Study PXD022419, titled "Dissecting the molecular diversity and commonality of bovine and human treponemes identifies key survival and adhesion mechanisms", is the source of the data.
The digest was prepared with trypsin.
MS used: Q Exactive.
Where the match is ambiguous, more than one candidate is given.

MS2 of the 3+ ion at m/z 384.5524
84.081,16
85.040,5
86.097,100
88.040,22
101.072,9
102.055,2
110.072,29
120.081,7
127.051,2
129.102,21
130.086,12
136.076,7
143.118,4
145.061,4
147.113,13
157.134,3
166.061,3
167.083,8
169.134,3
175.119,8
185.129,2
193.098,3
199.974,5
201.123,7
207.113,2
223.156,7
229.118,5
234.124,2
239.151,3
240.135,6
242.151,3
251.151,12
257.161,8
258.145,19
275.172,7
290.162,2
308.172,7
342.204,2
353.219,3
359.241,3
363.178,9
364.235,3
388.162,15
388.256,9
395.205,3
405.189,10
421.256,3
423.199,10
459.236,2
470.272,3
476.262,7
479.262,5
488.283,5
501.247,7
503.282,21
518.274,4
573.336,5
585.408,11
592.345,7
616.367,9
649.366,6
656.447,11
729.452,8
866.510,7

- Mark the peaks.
  84.08 K-NH3 immonium, 86.10 L/I immonium, 88.04 a1, 101.07 Q immonium, 110.07 H immonium, 129.10 y1-H2O, 130.09 y1-NH3, 145.06 a2, 147.11 y1, 201.12 internal ID-CO, 223.16 internal IH-CO, 229.12 internal ID, 242.15 internal LQ, 251.15 internal IH, 257.16 y2-H2O, 258.15 a3, 275.17 y2, 308.17 internal GIH, 342.20 internal IID, 364.24 internal IHI, 388.26 y3, 395.21 a4, 405.19 b4-H2O, 421.26 internal GIHI, 423.20 b4, 479.26 internal HIID, 503.28 y4, 518.27 b5-H2O, 616.37 y5, 649.37 b6, 729.45 y6, 866.51 y7

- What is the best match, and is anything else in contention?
  N(deam)GIHIIDLQK
Est. probability: 98%

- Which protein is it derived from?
  Small ribosomal subunit protein uS2 (rpsB, A0A0B7GX46, Treponema phagedenis), residues 36 to 45; number of other genes with the same peptide: 4.

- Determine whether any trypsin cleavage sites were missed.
  The peptide contains none.

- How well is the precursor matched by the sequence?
  Calc. m/z 384.5522, error +0.6 ppm.